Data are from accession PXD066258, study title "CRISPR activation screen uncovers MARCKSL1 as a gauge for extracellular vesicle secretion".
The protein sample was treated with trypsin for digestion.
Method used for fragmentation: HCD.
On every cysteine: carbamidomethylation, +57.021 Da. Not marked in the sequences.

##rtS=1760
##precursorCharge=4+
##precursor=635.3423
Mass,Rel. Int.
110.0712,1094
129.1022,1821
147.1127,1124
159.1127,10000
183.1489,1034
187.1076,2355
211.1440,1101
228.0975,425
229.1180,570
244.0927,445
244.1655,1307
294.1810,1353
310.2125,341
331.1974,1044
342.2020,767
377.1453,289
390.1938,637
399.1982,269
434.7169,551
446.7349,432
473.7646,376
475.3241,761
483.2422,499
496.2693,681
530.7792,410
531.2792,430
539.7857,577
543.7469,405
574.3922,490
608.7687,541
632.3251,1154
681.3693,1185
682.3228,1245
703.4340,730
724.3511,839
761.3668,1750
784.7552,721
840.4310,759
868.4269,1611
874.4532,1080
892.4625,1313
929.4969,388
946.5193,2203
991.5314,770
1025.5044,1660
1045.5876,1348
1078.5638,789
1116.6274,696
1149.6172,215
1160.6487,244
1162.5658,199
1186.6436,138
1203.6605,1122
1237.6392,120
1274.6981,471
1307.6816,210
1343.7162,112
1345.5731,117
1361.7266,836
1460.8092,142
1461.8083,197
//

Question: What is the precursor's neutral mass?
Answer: First m/z − 1.00728, then × 4: 2537.340 Da.

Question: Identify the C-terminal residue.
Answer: K, lysine.

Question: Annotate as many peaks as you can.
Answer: y1 147.1127; y4 475.3241; y4+++ 159.1127; y5 574.3922; y6 703.4340; y8 946.5193; y8++ 473.7646; y9 1045.5876; y10 1116.6274; y11 1203.6605; y12 1274.6981; y13 1361.7266; y13++ 681.3693; y22+++ 784.7552; b2 187.1076; b7++ 399.1982; b8 868.4269; b8++ 434.7169; b9++ 483.2422; b10 1078.5638; b10++ 539.7857; y1-H2O 129.1022; y8-NH3 929.4969; y13-H2O 1343.7162; b7-H2O++ 390.1938; b10-H2O++ 530.7792; a8 840.4310; PL-CO internal 183.1489; PL internal 211.1440; EV internal 229.1180; NE internal 244.0927; PLV internal 310.2125; b10-H2O++ M+1 531.2792

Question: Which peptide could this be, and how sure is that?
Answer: SVDNRPQAPLVSASAVNEEVSKIK
Match probability: 0.99

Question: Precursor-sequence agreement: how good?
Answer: The error is -1.9 ppm relative to the theoretical m/z of 635.3435.

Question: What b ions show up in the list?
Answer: b2, b7, b8, b9 and b10.

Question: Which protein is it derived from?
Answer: Brefeldin A-inhibited guanine nucleotide-exchange protein 1 (ARFGEF1, Q9Y6D6), residues 1580 to 1603.

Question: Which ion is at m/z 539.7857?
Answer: The peak at m/z 539.7857 is assigned to b10++, which represents the first 10 residues (SVDNRPQAPL), charge 2+.